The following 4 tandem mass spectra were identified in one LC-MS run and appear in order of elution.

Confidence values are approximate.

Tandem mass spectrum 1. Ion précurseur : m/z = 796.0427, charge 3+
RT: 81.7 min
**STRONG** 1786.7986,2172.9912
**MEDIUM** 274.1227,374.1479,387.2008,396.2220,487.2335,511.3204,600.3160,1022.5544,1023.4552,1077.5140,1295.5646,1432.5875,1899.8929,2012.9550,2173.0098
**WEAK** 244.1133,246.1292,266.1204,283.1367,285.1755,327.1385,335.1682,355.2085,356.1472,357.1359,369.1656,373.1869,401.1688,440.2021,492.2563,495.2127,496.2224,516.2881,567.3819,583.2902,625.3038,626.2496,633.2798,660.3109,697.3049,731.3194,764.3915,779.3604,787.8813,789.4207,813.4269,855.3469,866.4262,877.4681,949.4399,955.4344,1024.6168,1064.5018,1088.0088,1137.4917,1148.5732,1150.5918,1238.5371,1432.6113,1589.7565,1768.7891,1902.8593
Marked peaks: y3 (335.1682) | y4 (495.2127) | y5 (626.2496) | y8 (855.3469) | y10 (1023.4552) | y11 (1137.4917) | y12 (1238.5371) | y13 (1295.5646) | y14 (1432.6113) | y18 (1786.7986) | y19 (1899.8929) | y20 (2012.9550) | y21 (2173.0098) | b3 (374.1479) | b4 (487.2335) | b5 (600.3160) | b11 (1148.5732) | y18-H2O (1768.7891) | b5-NH3 (583.2902) | internal C(+57.02)I-CO (246.1292) | internal C(+57.02)I (274.1227) | internal PVSAH (492.2563)
Putative IDs:
1. NVC(+57.02)IIPVSAHGTNPASAAMC(+57.02)GMK (secure, 99%)

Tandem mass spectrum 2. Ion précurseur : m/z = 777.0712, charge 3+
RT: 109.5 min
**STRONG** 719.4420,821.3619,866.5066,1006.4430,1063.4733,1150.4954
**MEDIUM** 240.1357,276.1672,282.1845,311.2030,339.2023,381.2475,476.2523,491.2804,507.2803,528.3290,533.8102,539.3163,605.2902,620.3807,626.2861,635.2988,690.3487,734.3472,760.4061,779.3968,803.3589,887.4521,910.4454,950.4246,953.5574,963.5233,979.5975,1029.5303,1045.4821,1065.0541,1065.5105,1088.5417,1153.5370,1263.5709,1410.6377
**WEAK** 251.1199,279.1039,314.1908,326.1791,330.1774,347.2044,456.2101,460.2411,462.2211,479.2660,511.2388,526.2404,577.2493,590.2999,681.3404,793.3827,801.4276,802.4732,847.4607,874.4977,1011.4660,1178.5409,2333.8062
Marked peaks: y2 (276.1672) | y3 (347.2044) | y4 (476.2523) | y5 (605.2902) | y7 (821.3619) | y9 (1006.4430) | y10 (1063.4733) | y11 (1150.4954) | y12 (1263.5709) | y13 (1410.6377) | y21²⁺ (1065.0541) | b6 (539.3163) | y3-NH3 (330.1774) | y7-H2O (803.3589) | y17-NH3²⁺ (887.4521) | b9-H2O (802.4732) | internal PAA (240.1357) | internal VPAA (339.2023) | internal VPAI (381.2475)
Putative IDs:
1. TVPAAVPAIVFLSGGQSEEEATR (secure, 99%)

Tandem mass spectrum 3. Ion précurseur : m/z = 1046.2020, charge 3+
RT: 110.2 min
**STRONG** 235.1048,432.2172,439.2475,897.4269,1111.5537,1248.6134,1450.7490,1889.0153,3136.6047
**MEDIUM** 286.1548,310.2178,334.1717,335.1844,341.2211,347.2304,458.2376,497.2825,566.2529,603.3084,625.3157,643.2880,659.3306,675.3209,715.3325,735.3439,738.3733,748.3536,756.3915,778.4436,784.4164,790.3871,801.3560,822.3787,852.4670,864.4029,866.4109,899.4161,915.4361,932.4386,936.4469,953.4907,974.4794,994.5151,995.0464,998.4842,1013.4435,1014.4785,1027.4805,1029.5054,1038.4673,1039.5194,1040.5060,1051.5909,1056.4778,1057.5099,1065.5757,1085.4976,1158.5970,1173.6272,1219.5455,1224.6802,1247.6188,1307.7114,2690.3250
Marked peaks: y8 (899.4161) | y9 (998.4842) | y10 (1111.5537) | y11 (1224.6802) | y13 (1450.7490) | y14²⁺ (790.3871) | y17 (1889.0153) | y18²⁺ (994.5151) | b2 (235.1048) | b3 (334.1717) | b6 (735.3439) | b7 (864.4029) | b11 (1247.6188) | b11 isotope (1248.6134)
Putative IDs:
1. YAVIC(+57.02)QENGLVPIVEPEILVDGSHDIQK as its M+1 isotope (probable, 90%)

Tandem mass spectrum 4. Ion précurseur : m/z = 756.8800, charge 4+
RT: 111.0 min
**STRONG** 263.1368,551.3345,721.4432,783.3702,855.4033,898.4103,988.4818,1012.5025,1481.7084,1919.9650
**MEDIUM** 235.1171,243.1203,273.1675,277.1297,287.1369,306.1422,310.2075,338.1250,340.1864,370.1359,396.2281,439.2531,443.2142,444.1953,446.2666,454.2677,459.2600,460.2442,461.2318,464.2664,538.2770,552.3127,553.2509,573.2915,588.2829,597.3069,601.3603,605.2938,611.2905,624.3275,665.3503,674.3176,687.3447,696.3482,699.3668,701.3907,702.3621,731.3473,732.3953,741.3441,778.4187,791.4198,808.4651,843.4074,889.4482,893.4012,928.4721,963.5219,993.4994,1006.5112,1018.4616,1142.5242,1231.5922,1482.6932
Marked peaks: y4 (460.2442) | y5 (597.3069) | y7 (783.3702) | y8 (898.4103) | y10 (1142.5242) | y13 (1481.7084) | y13²⁺ (741.3441) | y15²⁺ (855.4033) | y17 (1919.9650) | b3 (306.1422) | b9 (893.4012) | y4-NH3 (443.2142) | b7-H2O (731.3473) | b10-H2O (988.4818) | internal PEI (340.1864) | internal PIVE (439.2531) | internal PIVEPE (665.3503)
Putative IDs:
1. YAAISQDSGLVPIVEPEIMLDGEHGIDR (probable, 90%)

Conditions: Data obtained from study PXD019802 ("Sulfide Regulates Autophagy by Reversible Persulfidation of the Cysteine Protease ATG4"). The sample was prepared from Arabidopsis thaliana. Protease: trypsin. Recorded on TripleTOF 5600.